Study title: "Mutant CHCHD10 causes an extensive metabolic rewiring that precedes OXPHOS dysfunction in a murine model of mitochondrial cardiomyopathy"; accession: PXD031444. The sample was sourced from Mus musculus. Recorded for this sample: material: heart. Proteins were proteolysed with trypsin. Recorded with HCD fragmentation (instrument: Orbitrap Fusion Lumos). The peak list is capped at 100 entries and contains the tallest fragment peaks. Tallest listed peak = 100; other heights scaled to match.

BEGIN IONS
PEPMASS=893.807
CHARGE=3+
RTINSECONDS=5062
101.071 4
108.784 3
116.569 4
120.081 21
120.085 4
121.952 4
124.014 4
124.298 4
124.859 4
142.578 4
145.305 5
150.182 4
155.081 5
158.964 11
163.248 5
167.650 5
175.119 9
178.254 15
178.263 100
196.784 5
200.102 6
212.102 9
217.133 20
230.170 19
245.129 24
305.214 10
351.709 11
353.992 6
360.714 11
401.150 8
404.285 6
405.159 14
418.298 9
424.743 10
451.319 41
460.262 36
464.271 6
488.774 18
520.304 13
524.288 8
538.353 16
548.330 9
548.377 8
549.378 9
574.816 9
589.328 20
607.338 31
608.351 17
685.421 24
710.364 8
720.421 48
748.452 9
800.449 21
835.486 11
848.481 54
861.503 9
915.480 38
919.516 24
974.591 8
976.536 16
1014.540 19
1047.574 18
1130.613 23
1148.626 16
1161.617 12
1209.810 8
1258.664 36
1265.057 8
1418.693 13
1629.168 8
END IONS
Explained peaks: 451.319 y1 +K[TMTpro], 538.353 y2 +S, 685.421 y3 +F, 800.449 y4 +D, 915.480 y5 +D, 1014.540 y6 +V, 1161.617 y7 +F, 1258.664 y8 +P, 1418.693 y9 +C[Carbamidomethyl], 520.304 b2 +[TMTpro]-SQ, 607.338 b3 +S, 720.421 b4 +L, 848.481 b5 +Q, 919.516 b6 +A, 976.536 b7 +G, 1047.574 b8 +A, 1148.626 b9 +T, 589.328 b3-H2O, 1130.613 b9-H2O, 200.102 internal QA, 217.133 internal PF-CO, 245.129 internal PF, 405.159 internal C[Carbamidomethyl]PF, 101.071 immonium Q, 120.081 immonium F, 305.214 intact tag
Ranked matches:
1. [TMTpro]-SQSLQAGATIC[Carbamidomethyl]PFVDDFSK[TMTpro] [99%]
Modifications: a TMTpro tag on the N-terminus, carbamidomethylation on C11 and a TMTpro tag on K19
Formula: C106[13C]14H189N25[15N]4O37S
Theoretical neutral mass: 2678.3871 Da
Matched intensity: 55%
Backbone bonds with an ion: 17 of 18
From protein: Isoform 3 of Titin (Ttn, A2ASS6-3)
Residues: 4323-4341
Species: Mus musculus
Observed mass: 2678.399 Da
Order not fixed by the main ion series: S1-Q2